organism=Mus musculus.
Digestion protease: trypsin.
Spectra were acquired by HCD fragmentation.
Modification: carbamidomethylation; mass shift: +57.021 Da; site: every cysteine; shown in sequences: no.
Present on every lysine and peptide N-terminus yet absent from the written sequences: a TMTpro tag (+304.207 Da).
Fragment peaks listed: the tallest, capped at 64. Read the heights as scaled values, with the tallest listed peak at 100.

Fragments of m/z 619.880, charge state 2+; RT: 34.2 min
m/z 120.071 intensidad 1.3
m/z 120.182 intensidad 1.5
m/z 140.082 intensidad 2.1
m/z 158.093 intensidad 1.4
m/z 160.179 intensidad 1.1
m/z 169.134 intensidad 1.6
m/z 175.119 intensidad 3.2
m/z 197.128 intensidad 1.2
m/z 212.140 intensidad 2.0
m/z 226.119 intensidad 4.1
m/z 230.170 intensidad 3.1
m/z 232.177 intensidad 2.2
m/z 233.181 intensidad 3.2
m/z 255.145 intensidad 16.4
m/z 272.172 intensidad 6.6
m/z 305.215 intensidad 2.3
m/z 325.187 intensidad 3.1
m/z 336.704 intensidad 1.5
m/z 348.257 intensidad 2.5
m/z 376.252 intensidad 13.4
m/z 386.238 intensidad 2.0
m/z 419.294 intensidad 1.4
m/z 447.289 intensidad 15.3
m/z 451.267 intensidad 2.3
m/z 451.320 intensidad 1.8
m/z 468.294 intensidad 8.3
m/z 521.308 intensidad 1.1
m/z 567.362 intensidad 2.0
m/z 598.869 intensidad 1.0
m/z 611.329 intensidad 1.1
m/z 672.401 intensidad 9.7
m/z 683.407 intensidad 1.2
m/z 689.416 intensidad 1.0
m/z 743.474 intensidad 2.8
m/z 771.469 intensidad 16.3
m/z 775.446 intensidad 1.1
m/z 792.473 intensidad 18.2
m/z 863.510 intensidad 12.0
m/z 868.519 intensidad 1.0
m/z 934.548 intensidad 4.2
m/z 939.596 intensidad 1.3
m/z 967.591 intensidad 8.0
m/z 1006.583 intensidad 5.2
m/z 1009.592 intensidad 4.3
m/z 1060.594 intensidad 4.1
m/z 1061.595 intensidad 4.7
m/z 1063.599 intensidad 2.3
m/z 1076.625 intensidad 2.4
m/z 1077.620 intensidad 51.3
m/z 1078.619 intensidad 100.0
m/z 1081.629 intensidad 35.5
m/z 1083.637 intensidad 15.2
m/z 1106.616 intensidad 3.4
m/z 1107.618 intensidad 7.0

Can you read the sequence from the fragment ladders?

Neutral mass 1237.745 Da (precursor m/z 619.880, 2+).

We read the y series from the C-terminus, starting from water plus a proton (19.018):
y1 175.119: +156.101 = R
y2 272.172: +97.053 = P
y4 468.294: +196.122 = a gap, perhaps P + V
y5 567.362: +99.068 = V
y7 792.473: +225.111 = a gap, perhaps P + Q
y8 863.510: +71.037 = A
End of the y ladder to MH+: 375.24 = A with the terminal +304.21

b ladder from the N-terminus, baseline proton = 1.007:
b1 376.252: +375.245 = A with the terminal +304.21
b2 447.289: +71.037 = A
b4 672.401: +225.112 = a gap, perhaps P + Q
b5 771.469: +99.068 = V
b6 868.519: +97.050 = P
b7 967.591: +99.072 = V
Beyond the last b ion, up to the whole peptide (MH+, less water): 253.15 = a gap, perhaps P + R

Sequence with mass gaps: AA[gap 225.112]VPVPR.

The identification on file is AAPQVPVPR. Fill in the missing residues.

PQ accounts for the 225.112 gap (calc. 225.111).
The peptide's calculated mass is 1237.747 Da.

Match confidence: 0.99
Fragment ions: {"y7": 792.473, "y2-NH3": 255.145, "b5": 771.469, "b2": 447.289, "b1": 376.252, "y8": 863.510, "b4": 672.401, "y4": 468.294, "b7": 967.591, "y2": 272.172, "y1": 175.119, "int. PQV": 325.187, "a5": 743.474, "a1": 348.257, "intact tag": 305.215, "y4-NH3": 451.267, "y5": 567.362, "y1-NH3": 158.093, "a2": 419.294, "a7": 939.596, "y7-NH3": 775.446, "int. PQVPV": 521.308, "b6": 868.519}